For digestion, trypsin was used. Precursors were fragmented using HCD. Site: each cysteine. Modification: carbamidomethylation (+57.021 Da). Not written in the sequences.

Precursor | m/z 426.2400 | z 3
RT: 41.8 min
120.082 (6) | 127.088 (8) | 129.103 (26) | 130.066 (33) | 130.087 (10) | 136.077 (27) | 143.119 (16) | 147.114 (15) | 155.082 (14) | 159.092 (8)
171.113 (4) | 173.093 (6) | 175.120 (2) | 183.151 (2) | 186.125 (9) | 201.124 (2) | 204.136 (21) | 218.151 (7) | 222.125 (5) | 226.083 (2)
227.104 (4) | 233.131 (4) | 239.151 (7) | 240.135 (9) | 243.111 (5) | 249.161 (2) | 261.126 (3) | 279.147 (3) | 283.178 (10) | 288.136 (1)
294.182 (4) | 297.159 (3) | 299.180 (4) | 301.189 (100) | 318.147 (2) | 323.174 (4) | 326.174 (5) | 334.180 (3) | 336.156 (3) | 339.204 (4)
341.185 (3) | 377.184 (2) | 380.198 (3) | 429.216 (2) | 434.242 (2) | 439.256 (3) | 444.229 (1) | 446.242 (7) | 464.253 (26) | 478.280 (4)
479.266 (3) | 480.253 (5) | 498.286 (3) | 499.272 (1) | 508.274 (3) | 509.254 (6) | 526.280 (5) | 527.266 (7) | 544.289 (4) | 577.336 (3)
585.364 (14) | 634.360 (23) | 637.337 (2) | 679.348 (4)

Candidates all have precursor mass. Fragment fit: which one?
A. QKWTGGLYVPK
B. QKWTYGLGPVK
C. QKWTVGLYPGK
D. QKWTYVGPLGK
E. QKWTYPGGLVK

C, i.e. QKWTVGLYPGK. Matched b and y ions: 3 for A, 3 for B, 8 for C, 4 for D and 3 for E.

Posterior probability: 0.99
Ions assigned:
- 147.114: y1
- 204.136: y2
- 301.189: y3
- 464.253: y4
- 577.336: y5
- 634.360: y6
- 222.125: b3++
- 544.289: b4
- 129.103: y1-H2O
- 130.087: y1-NH3
- 186.125: y2-H2O
- 283.178: y3-H2O
- 446.242: y4-H2O
- 239.151: b2-H2O
- 240.135: b2-NH3
- 120.082: b2-H2O++
- 526.280: b4-H2O
- 527.266: b4-NH3
- 480.253: b8-NH3++
- 127.088: int(PG-CO)
- 143.119: int(GL-CO)
- 155.082: int(PG)
- 171.113: int(GL)
- 201.124: int(TV)
- 233.131: int(YP-CO)
- 261.126: int(YP)
- 288.136: int(WT)
- 318.147: int(YPG)
- 334.180: int(GLY)
- 444.229: int(WTVG)
- 136.077: imm(Y)
- 159.092: imm(W)